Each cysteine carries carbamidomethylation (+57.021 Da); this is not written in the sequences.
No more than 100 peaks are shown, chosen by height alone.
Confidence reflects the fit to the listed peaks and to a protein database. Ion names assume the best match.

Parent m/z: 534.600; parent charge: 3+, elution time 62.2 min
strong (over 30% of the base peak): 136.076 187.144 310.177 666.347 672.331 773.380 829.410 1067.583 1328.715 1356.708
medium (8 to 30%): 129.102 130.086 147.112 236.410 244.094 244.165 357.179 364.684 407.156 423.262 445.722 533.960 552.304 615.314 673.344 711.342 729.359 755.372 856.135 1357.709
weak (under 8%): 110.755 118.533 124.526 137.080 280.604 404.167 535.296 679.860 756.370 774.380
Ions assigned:
- y1, 147.112
- y2, 310.177
- y3, 423.262
- y4, 552.304
- y5, 666.347
- y6, 829.410
- b5, 615.314
- b6, 672.331
- b7, 773.380
- y1-H2O, 129.102
- y1-NH3, 130.086
- b7-H2O, 755.372
- a2, 187.144
- int(NE), 244.094
- int(NEI), 357.179
- int(YNE), 407.156
- immonium Y, 136.076
- immonium Y iso1, 137.080
- b7-H2O iso1, 756.370
- b7 iso1, 774.380
Call: TLREN(deam)GTYNEIYK, 95%
Chemical formula: C70H108N18O25
Bond coverage: 8 of 12
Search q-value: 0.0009

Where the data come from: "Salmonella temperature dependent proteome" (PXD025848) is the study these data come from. Sample source (organism): Salmonella enterica subsp. enterica serovar Typhimurium str. 14028S. The sample: strain: 14028s (NCTC 12023); genotype: wild type; material: whole cell lysate; treatment: growth temperature 20 °C; medium: LB medium. The peptides come from proteins digested with trypsin. What were the spectra measured on? Q Exactive.